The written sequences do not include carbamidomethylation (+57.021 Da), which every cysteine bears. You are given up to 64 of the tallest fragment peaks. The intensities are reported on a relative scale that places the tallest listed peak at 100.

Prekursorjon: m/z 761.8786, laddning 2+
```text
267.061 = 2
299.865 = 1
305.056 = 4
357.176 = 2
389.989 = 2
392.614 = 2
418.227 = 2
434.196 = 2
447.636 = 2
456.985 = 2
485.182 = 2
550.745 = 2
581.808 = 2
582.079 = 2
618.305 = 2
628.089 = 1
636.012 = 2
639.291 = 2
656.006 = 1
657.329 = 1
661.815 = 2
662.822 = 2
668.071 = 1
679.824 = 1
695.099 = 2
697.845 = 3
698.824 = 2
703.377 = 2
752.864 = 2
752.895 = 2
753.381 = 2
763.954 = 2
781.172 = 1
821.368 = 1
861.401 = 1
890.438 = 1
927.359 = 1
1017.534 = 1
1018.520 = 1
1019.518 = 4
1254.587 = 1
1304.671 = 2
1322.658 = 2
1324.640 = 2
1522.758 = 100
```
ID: SLSSMKGEREEAAK [90%]
Mods: none
Theoretical neutral mass: 1521.7457 Da
Backbone bonds with an ion: 5 of 13
Protein: 6-phosphogluconate dehydrogenase, decarboxylating (gnd, Q579X5)
Organism: Brucella abortus
What each peak is: 357.18 [b4-H2O], 418.23 [y4], 618.31 [y11++], 661.82 [y12++], 679.82 [b13-H2O++], 703.38 [y6], 752.86 [parent-H2O++], 753.38 [parent-NH3++], 1017.53 [y9], 1322.66 [y12], 1522.76 [parent]

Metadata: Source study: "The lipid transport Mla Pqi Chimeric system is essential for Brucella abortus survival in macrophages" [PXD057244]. The sample was sourced from Brucella abortus. The sample: material: cell lysate; extract: Strep-tag affinity pull-down of MpcA (MagStrep XT beads). Digested with trypsin. Instrument of acquisition: timsTOF Pro.